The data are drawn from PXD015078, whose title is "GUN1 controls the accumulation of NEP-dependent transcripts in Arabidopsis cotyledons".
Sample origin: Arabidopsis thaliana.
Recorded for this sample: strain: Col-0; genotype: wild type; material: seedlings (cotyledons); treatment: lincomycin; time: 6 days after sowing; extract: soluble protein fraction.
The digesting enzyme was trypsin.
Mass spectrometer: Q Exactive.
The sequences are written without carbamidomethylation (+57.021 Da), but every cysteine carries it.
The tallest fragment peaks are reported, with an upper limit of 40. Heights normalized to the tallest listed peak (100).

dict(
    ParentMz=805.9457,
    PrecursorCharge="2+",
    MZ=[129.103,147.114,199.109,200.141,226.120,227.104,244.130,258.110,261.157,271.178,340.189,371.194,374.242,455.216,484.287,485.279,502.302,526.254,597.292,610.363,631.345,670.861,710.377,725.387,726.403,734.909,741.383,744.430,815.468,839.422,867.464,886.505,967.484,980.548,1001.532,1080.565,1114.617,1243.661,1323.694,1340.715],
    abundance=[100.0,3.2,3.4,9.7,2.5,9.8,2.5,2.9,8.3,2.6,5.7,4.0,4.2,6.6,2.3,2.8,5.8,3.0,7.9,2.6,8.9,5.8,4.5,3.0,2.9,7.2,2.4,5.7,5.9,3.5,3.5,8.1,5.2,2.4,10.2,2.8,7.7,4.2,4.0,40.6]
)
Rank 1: AAKPEIDAAIEQLNK
Confidence: very strong, 99%
Molecular formula: C70H119N19O24
Theoretical neutral mass: 1609.8675 Da
Matched intensity: 92%
Backbone bonds with an ion: 13 of 14
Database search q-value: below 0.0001
Fragment assignments: y(1)-H2O+ at 129.103, y(1)+ at 147.114, internal PE-CO at 199.109, internal AK at 200.141, internal PE at 227.104, y(2)-NH3+ at 244.130, internal EQ at 258.110, y(2)+ at 261.157, b(3)+ at 271.178, internal PEI at 340.189, internal IEQ at 371.194, y(3)+ at 374.242, internal PEID at 455.216, y(4)-NH3+ at 485.279, y(4)+ at 502.302, internal PEIDA at 526.254, internal PEIDAA at 597.292, b(6)+ at 610.363, y(5)+ at 631.345, y(12)++ at 670.861, b(7)+ at 725.387, y(13)++ at 734.909, y(6)+ at 744.430, y(7)+ at 815.468, b(9)+ at 867.464, y(8)+ at 886.505, b(10)+ at 980.548, y(9)+ at 1001.532, y(10)+ at 1114.617, y(11)+ at 1243.661, y(12)-NH3+ at 1323.694, y(12)+ at 1340.715